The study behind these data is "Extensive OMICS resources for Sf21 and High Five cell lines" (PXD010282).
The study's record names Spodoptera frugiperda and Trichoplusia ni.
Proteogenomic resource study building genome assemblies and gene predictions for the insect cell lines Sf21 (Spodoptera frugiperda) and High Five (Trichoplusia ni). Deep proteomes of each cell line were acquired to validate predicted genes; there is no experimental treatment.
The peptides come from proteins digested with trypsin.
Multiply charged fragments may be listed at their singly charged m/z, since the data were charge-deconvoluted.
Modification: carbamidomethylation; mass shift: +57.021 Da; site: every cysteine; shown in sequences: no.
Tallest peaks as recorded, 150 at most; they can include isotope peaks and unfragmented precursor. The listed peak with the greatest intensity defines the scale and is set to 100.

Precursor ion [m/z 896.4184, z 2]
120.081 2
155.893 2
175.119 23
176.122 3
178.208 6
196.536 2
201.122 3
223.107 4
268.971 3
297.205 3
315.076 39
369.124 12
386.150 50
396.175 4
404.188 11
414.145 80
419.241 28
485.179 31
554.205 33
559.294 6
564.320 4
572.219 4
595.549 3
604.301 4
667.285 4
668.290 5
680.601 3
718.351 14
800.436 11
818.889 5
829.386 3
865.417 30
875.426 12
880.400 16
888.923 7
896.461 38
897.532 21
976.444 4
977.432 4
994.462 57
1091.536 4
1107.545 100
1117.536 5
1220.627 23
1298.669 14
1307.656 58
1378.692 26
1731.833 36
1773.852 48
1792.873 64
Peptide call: CGN[Ammonia-loss]VASILEFNTVNDR - moderate
Fragment assignments: 120.08 imm(F), 175.12 y1, 176.12 y1 M+1, 201.12 internal SI, 315.08 b3, 386.15 a4, 404.19 y3, 414.15 b4, 485.18 b5, 554.21 b6-H2O, 572.22 b6, 604.30 y5, 667.29 b7-H2O, 718.35 y6, 865.42 y7, 976.44 y8-H2O, 977.43 y8-NH3, 994.46 y8, 1107.55 y9, 1220.63 y10, 1307.66 y11, 1378.69 y12